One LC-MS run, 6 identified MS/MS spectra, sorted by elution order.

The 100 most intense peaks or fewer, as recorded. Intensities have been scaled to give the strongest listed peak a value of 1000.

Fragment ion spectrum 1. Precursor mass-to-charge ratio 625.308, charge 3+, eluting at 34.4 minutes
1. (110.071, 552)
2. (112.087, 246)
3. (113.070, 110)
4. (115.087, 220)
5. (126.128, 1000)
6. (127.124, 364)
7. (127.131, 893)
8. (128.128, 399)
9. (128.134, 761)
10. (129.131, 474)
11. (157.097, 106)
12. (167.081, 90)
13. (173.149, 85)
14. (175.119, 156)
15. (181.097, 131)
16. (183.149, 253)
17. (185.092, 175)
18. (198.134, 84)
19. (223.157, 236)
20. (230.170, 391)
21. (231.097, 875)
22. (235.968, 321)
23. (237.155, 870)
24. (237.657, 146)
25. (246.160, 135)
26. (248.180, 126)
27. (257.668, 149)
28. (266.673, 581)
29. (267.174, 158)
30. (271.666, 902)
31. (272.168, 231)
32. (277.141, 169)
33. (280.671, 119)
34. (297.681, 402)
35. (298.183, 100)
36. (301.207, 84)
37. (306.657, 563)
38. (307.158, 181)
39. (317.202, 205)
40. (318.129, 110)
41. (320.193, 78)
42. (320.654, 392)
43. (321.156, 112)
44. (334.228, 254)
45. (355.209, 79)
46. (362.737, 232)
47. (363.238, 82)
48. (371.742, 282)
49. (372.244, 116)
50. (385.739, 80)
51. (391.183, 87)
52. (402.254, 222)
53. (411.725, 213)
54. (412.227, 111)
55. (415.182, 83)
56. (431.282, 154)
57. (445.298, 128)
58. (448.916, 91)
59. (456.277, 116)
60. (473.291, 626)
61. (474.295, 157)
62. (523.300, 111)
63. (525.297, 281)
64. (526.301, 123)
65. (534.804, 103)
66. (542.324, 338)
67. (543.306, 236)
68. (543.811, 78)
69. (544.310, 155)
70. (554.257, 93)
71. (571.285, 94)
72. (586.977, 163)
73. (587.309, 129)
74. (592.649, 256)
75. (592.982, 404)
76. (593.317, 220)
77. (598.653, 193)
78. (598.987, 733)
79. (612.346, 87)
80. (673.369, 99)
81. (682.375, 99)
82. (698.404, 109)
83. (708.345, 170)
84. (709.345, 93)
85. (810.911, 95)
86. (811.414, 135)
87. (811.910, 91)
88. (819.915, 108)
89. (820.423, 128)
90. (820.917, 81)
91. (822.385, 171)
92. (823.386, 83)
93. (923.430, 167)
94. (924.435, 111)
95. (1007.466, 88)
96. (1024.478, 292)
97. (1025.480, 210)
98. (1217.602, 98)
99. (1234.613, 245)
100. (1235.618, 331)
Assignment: [TMT6plex]-SRS[Phospho]PITTNHRPSPD
Assignment confidence: high, 99%
Monoisotopic mass: 1872.9046 Da | Measured neutral mass: 1872.902 Da | Specificity: one end was not made by the enzyme
Explained peaks: y2 (231.097), y3 (318.129), y4 (415.182), y5 (571.285), y6 (708.345), y7 (822.385), y8 (923.430), y9 (1024.478), y11 (1234.613), b1 (317.202), b2 2+ (237.155), b3 2+ (320.654), y5-NH3 (554.257), y5-H2O 2+ (277.141), b2-NH3 (456.277), b3-H3PO4 (542.324), b3-H3PO4 2+ (271.666), b4-H3PO4 2+ (320.193), b8-H3PO4 2+ (534.804), parent-H3PO4 3+ (592.649), imm(H) (110.071), imm(R-NH3) (112.087), whole tag (230.170), reporter ion (126.128), reporter ion (127.124), reporter ion (127.131), reporter ion (128.128), reporter ion (128.134), reporter ion (129.131), b2 2+ iso1 (237.657), b3-H3PO4 2+ iso1 (272.168), b3 2+ iso1 (321.156), parent-H3PO4 3+ iso1 (592.982), parent-H3PO4 3+ iso2 (593.317), y6 iso1 (709.345), y7 iso1 (823.386), y8 iso1 (924.435), y9 iso1 (1025.480), y11 iso1 (1235.618)

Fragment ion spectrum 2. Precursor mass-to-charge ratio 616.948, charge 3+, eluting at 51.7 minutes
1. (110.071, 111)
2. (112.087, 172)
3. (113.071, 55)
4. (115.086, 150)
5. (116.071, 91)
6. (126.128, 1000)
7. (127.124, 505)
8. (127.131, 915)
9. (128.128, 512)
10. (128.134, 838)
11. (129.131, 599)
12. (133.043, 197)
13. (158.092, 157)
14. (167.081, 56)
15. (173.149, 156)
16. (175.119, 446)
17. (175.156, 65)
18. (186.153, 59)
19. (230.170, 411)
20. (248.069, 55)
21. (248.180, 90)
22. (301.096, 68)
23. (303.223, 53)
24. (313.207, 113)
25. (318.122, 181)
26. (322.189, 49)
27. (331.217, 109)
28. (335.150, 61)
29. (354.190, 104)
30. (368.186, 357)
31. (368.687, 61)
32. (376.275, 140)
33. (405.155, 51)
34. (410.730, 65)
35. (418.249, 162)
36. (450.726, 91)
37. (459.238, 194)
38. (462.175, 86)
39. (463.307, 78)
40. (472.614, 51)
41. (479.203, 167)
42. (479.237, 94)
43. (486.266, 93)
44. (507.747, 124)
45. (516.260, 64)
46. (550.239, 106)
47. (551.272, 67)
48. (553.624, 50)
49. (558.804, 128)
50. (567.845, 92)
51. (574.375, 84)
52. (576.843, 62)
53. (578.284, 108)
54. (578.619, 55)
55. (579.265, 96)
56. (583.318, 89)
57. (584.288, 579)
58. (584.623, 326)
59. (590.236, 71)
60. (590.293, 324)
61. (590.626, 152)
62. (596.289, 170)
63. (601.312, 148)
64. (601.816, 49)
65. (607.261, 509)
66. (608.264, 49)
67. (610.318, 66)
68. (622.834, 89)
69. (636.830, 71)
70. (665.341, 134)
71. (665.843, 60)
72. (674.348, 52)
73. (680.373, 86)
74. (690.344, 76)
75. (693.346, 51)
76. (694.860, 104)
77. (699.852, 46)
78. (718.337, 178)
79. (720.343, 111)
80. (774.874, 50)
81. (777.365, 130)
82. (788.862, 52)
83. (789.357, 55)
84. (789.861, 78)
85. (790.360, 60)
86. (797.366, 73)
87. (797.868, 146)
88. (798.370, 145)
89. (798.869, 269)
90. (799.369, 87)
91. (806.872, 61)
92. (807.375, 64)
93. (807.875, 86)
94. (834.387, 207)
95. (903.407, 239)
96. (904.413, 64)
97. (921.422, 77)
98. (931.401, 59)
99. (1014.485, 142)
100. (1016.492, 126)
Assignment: [TMT6plex]-TSC[Carbamidomethyl]RLS[Phospho]GGLGAGSC[Carbamidomethyl]R via the M+1 peak
Assignment confidence: fairly high, 85%
Competing matches: [TMT6plex]-TS[Phospho]C[Carbamidomethyl]RLSGGLGAGSC[Carbamidomethyl]R via the M+1 peak, very low, 10%
Localization is not certain.
Monoisotopic mass: 1846.8382 Da | Measured neutral mass: 1847.822 Da (M+1 peak)
Explained peaks (top candidate): y1 (175.119), y2 (335.150), y4 (479.203), y5 (550.239), y6 (607.261), y7 (720.343), y8 (777.365), y9 (834.387), b1 (331.217), b2 (418.249), b3 (578.284), y1-NH3 (158.092), y2-NH3 (318.122), y3-NH3 (405.155), y4-NH3 (462.175), y6-NH3 (590.236), y10-H3PO4 (903.407), y11-H3PO4 (1016.492), a1 (303.223), imm(R-NH3) (112.087), imm(C(cam)) (133.043), whole tag (230.170), reporter ion (126.128), reporter ion (127.124), reporter ion (127.131), reporter ion (128.128), reporter ion (128.134), reporter ion (129.131), y6 iso1 (608.264), y10-H3PO4 iso1 (904.413)

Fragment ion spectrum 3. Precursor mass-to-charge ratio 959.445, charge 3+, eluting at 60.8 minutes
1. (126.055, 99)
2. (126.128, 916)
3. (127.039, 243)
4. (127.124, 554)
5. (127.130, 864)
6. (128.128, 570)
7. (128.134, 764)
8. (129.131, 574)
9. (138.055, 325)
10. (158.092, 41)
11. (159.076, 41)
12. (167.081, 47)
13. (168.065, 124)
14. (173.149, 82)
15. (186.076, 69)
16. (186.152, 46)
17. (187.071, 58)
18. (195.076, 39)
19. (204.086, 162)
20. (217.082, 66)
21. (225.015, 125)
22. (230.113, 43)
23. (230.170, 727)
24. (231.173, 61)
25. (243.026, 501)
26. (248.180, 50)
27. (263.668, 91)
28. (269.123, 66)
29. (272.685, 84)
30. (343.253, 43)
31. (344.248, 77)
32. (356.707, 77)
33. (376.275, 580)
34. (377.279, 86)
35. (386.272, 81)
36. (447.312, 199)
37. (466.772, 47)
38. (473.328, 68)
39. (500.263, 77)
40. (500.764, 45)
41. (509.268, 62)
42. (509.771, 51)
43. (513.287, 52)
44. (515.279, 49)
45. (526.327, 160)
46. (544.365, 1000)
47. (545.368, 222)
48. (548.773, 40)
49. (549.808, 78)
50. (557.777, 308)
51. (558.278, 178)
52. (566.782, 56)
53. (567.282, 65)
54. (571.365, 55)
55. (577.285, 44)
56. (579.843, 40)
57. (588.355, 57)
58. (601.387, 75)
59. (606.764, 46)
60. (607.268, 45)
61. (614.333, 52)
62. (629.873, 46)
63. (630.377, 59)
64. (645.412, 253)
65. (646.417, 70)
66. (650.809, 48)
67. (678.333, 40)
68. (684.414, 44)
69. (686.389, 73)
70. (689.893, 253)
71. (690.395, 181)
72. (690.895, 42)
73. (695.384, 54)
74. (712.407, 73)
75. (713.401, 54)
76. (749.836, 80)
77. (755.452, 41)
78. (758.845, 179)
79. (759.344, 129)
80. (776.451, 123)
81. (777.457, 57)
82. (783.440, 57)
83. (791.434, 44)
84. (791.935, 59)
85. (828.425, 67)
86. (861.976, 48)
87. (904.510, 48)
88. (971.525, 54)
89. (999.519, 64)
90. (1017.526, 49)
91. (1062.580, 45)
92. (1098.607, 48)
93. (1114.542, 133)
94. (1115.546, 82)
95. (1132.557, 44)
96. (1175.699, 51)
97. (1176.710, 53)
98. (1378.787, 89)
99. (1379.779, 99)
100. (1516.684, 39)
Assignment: [TMT6plex]-RASWASEN[Deamidated]GET[Phospho]DAEGTQMTPAK[TMT6plex]
Assignment confidence: fairly high, 90%
Monoisotopic mass: 2875.3101 Da | Measured neutral mass: 2875.313 Da
Explained peaks: y1 (376.275), y2 (447.312), y3 (544.365), y3 2+ (272.685), y4 (645.412), y5 (776.451), y6 (904.510), y8 (1062.580), b1 (386.272), b7 (1017.526), b7 2+ (509.268), b8 (1132.557), b8 2+ (566.782), b3-H2O (526.327), b3-H2O 2+ (263.668), b4-H2O (712.407), b4-H2O 2+ (356.707), b5-H2O (783.440), b7-H2O (999.519), b7-H2O 2+ (500.263), b8-H2O (1114.542), b8-H2O 2+ (557.777), b10-H2O 2+ (650.809), b12-H3PO4 (1516.684), b12-H3PO4 2+ (758.845), int(AS) (159.076), int(GE) (187.071), int(SE) (217.082), int(TQ) (230.113), whole tag (230.170), reporter ion (126.128), reporter ion (127.124), reporter ion (127.130), reporter ion (128.128), reporter ion (128.134), reporter ion (129.131), whole tag iso1 (231.173), y1 iso1 (377.279), b7-H2O 2+ iso1 (500.764), b7 2+ iso1 (509.771), y3 iso1 (545.368), b8-H2O 2+ iso1 (558.278), b8 2+ iso1 (567.282), y4 iso1 (646.417), b12-H3PO4 2+ iso1 (759.344), y5 iso1 (777.457), b8-H2O iso1 (1115.546)

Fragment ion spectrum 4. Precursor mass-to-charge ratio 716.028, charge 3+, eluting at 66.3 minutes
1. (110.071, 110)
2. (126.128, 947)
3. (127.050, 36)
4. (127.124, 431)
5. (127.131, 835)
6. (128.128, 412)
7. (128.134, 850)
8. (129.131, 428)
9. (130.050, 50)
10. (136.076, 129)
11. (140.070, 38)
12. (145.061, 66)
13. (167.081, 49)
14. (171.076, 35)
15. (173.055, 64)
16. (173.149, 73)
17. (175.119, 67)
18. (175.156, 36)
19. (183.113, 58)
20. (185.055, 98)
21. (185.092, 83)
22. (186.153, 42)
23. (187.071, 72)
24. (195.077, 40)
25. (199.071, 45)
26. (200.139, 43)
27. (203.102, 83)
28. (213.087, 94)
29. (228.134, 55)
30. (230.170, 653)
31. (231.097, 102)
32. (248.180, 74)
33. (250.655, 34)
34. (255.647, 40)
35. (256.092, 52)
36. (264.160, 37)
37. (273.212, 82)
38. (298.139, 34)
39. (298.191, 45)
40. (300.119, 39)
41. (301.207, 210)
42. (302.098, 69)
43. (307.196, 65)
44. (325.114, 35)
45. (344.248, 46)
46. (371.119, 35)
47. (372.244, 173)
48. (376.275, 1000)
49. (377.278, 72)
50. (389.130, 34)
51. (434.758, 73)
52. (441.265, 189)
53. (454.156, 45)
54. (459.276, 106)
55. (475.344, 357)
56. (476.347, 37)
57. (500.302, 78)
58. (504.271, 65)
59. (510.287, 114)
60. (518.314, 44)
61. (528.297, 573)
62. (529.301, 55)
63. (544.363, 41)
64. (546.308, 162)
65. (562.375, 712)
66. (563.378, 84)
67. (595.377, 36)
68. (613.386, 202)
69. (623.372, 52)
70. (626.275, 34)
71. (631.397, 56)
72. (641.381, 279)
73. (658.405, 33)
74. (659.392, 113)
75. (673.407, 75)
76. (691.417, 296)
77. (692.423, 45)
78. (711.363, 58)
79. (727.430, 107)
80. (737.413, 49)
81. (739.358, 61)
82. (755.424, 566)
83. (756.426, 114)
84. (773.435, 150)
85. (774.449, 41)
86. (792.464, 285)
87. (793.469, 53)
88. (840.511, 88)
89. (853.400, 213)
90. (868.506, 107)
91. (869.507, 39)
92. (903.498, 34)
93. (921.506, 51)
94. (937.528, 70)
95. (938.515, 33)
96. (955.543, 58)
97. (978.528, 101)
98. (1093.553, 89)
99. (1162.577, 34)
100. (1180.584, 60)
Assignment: [TMT6plex]-AASS[Phospho]LNLSN[Deamidated]GETESVK[TMT6plex]
Assignment confidence: fairly high, 90%
Monoisotopic mass: 2145.0608 Da | Measured neutral mass: 2145.062 Da
Explained peaks: y1 (376.275), y2 (475.344), y3 (562.375), y4 (691.417), y5 (792.464), y6 (921.506), y7 (978.528), y8 (1093.553), y9 (1180.584), b1 (301.207), b2 (372.244), b3 (459.276), b4 (626.275), b5 (739.358), b6 (853.400), y3-H2O (544.363), y4-H2O (673.407), y5-H2O (774.449), y6-H2O (903.498), y9-H2O (1162.577), b3-H2O (441.265), b4-H3PO4 (528.297), b5-H3PO4 (641.381), b6-H3PO4 (755.424), b7-H3PO4 (868.506), b8-H3PO4 (955.543), a1 (273.212), a2 (344.248), a5 (711.363), int(N[Deamidated]G-CO) (145.061), int(N[Deamidated]G) (173.055), int(GE) (187.071), int(LN-CO) (200.139), int(ET-CO) (203.102), int(ET-H2O) (213.087), int(LN) (228.134), int(ET) (231.097), int(N[Deamidated]GE) (302.098), int(SN[Deamidated]GE) (389.130), whole tag (230.170), reporter ion (126.128), reporter ion (127.124), reporter ion (127.131), reporter ion (128.128), reporter ion (128.134), reporter ion (129.131), y1 iso1 (377.278), y2 iso1 (476.347), b4-H3PO4 iso1 (529.301), y3 iso1 (563.378), y4 iso1 (692.423), b6-H3PO4 iso1 (756.426), y5 iso1 (793.469), b7-H3PO4 iso1 (869.507)

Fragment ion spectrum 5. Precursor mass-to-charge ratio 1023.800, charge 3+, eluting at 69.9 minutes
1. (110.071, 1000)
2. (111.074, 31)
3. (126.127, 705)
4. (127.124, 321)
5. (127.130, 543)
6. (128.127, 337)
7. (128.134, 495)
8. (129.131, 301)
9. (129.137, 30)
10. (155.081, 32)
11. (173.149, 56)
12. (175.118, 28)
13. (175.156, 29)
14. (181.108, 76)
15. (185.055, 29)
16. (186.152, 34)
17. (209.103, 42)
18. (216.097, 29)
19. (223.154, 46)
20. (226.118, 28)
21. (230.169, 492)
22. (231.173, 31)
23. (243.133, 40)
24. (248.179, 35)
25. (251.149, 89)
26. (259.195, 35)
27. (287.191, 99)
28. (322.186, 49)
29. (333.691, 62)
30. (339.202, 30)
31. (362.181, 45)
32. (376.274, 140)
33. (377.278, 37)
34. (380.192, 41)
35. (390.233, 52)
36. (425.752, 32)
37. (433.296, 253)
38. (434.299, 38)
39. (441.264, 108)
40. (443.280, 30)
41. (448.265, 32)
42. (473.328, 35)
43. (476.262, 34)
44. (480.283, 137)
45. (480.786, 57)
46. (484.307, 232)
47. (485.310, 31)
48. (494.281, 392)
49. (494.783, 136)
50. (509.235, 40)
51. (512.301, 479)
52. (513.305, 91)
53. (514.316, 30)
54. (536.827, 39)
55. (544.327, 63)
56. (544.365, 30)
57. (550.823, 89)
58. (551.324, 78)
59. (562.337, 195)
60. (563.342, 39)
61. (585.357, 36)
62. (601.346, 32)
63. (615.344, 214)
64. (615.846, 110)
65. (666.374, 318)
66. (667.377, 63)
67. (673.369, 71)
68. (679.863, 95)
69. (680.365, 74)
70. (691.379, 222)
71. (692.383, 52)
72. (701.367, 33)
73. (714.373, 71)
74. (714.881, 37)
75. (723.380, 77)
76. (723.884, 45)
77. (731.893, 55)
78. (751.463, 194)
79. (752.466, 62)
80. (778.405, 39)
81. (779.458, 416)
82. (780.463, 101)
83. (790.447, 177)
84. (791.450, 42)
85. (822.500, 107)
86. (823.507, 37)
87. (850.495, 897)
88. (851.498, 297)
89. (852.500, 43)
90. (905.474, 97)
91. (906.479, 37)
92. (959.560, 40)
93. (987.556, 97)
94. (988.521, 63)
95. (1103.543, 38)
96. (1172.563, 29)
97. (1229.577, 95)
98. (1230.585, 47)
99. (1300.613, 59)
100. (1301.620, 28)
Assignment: [TMT6plex]-GPGAPGLAHLQ[Deamidated]ES[Phospho]QAGS[Phospho]DTDVEEGK[TMT6plex]
Assignment confidence: fairly high, 90%
Monoisotopic mass: 3068.3783 Da | Measured neutral mass: 3068.378 Da
Explained peaks: y1 (376.274), y2 (433.296), y3 (562.337), y4 (691.379), y5 (790.447), y6 (905.474), b1 (287.191), b3 (441.264), b4 (512.301), b6 (666.374), b7 (779.458), b8 (850.495), b9 (987.556), b9 2+ (494.281), b10 2+ (550.823), b11 2+ (615.344), b12 2+ (679.863), y3-H2O (544.327), y4-H2O (673.369), y8-H2O (1103.543), b13-H3PO4 2+ (714.373), b14-H3PO4 2+ (778.405), a1 (259.195), a4 (484.307), a7 (751.463), a8 (822.500), a9 (959.560), int(PG) (155.081), int(AH-CO) (181.108), int(AH) (209.103), int(HL-CO) (223.154), int(PGA) (226.118), int(LQ[Deamidated]) (243.133), int(HL) (251.149), int(LAH) (322.186), int(APGL) (339.202), int(HLQ[Deamidated]) (380.192), int(PGLAH) (476.262), int(HLQ[Deamidated]E) (509.235), imm(H) (110.071), whole tag (230.169), reporter ion (126.127), reporter ion (127.124), reporter ion (127.130), reporter ion (128.127), reporter ion (128.134), reporter ion (129.131), reporter ion (129.137), imm(H) iso1 (111.074), whole tag iso1 (231.173), y1 iso1 (377.278), y2 iso1 (434.299), a4 iso1 (485.310), b9 2+ iso1 (494.783), b4 iso1 (513.305), b10 2+ iso1 (551.324), y3 iso1 (563.342), b11 2+ iso1 (615.846), b6 iso1 (667.377), b12 2+ iso1 (680.365), y4 iso1 (692.383), b13-H3PO4 2+ iso1 (714.881), a7 iso1 (752.466), b7 iso1 (780.463), y5 iso1 (791.450), a8 iso1 (823.507), b8 iso1 (851.498), b8 iso2 (852.500), y6 iso1 (906.479)

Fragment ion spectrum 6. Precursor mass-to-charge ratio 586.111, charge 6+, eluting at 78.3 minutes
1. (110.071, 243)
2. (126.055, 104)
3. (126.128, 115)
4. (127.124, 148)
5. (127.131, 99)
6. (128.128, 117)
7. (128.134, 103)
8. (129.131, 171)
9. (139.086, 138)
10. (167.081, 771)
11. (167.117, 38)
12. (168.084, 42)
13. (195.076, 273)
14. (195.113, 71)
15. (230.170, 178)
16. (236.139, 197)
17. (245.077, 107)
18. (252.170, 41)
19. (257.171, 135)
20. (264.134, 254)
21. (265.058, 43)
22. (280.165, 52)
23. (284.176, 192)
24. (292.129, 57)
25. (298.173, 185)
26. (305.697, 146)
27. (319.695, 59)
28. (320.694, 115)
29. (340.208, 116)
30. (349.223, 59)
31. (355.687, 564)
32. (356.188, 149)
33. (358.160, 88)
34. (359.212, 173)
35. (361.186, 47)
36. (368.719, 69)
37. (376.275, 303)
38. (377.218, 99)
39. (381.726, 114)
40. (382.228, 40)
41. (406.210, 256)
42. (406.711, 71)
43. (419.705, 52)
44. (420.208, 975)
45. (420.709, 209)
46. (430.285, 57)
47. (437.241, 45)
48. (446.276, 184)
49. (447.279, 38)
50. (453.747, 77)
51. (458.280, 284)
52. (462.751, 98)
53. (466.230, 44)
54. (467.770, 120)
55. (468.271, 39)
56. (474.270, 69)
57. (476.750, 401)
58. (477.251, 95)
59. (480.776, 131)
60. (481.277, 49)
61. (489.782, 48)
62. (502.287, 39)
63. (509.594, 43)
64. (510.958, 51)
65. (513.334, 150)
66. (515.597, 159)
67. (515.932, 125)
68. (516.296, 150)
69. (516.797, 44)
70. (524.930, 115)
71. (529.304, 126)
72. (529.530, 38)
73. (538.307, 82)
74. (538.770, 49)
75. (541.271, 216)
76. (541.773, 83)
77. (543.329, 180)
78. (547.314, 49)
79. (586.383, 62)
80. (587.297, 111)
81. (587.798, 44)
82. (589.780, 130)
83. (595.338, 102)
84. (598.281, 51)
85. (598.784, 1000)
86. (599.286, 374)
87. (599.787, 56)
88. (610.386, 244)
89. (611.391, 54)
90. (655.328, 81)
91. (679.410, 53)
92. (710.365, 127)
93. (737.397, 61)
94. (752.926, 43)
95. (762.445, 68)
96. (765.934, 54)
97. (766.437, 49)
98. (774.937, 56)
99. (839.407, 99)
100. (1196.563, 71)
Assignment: [TMT6plex]-EVHDELEDLPS[Phospho]PPPPLS[Phospho]PPPTTS[Phospho]PHK[TMT6plex]
Assignment confidence: high, 98%
Monoisotopic mass: 3510.6168 Da | Measured neutral mass: 3510.622 Da
Explained peaks: y1 (376.275), y2 (513.334), y2 2+ (257.171), y3 (610.386), y3 2+ (305.697), y7 2+ (538.770), b1 (359.212), b2 (458.280), b3 (595.338), b3 2+ (298.173), b4 (710.365), b4 2+ (355.687), b5 (839.407), b5 2+ (420.208), b6 2+ (476.750), b7 2+ (541.271), b8 (1196.563), b8 2+ (598.784), b9 2+ (655.328), y4-H3PO4 (679.410), y4-H3PO4 2+ (340.208), y7-H3PO4 2+ (489.782), y8-H3PO4 2+ (538.307), b8-H2O 2+ (589.780), a2 (430.285), int(PP-CO) (167.117), int(PP) (195.113), int(DE) (245.077), int(PS[Phospho]) (265.058), int(DEL) (358.160), imm(H) (110.071), whole tag (230.170), reporter ion (126.128), reporter ion (127.124), reporter ion (127.131), reporter ion (128.128), reporter ion (128.134), reporter ion (129.131), b4 2+ iso1 (356.188), b5 2+ iso1 (420.709), b6 2+ iso1 (477.251), b7 2+ iso1 (541.773), b8 2+ iso1 (599.286), b8 2+ iso2 (599.787), y3 iso1 (611.391)

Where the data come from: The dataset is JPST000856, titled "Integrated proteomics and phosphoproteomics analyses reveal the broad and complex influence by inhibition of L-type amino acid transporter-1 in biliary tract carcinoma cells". Biological source: Homo sapiens. Four biliary tract cancer cell lines were treated with the LAT1-specific inhibitor JPH203 to examine changes in protein expression and phosphorylation signalling. Treated and control samples of each cell line were labelled with tandem mass tags and analysed as whole proteome and as IMAC-enriched phosphoproteome, each labelled set split into several fractions. Sample details: strain: HuCCT1; material: biliary tract cancer cells; extract: IMAC phosphopeptide enrichment. The protein sample was treated with trypsin for digestion. What were the spectra measured on? Q Exactive.